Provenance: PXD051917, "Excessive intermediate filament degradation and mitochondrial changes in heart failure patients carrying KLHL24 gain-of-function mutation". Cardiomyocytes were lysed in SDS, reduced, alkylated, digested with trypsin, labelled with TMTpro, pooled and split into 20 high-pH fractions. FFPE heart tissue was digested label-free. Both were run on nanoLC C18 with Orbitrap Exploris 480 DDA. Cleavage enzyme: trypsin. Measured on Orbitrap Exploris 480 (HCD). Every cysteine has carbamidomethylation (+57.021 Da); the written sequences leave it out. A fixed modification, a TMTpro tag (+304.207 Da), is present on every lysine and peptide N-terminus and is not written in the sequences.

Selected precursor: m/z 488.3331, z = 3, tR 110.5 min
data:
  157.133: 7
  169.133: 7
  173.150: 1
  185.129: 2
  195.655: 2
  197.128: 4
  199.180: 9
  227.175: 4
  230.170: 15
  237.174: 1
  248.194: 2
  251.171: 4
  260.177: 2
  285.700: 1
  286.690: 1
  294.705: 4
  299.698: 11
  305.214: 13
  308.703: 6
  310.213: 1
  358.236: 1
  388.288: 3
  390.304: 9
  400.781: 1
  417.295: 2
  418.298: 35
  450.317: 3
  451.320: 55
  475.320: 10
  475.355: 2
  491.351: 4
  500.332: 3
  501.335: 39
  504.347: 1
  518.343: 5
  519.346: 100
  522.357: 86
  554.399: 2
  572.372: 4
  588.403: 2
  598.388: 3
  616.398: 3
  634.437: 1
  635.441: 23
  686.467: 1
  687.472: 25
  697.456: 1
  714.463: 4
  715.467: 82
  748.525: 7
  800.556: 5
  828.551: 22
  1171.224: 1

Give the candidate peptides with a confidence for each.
{"LTPVLLAK": "99%"}

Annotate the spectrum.
157.13 is LA-28 internal, 169.13 is PV-28 internal, 185.13 is LA internal, 197.13 is PV internal, 199.18 is LL-28 internal, 227.18 is LL internal, 305.21 is cleaved tag, 310.21 is PVL internal, 390.30 is a1, 418.30 is b1, 451.32 is y1, 491.35 is a2, 501.34 is b2-18, 504.35 is y2-18, 519.35 is b2, 522.36 is y2, 588.40 is a3, 598.39 is b3-18, 616.40 is b3, 635.44 is y3, 687.47 is a4, 697.46 is b4-18, 715.47 is b4, 748.53 is y4, 800.56 is a5, 828.55 is b5

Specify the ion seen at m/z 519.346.
What appears at m/z 519.346 is b2, namely the first 2 residues (LT), charge 1+.

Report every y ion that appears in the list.
y1, y2, y3 and y4.

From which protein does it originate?
Dynactin subunit 2 (DCTN2, Q13561), residues 133 to 140.

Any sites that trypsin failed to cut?
There are none.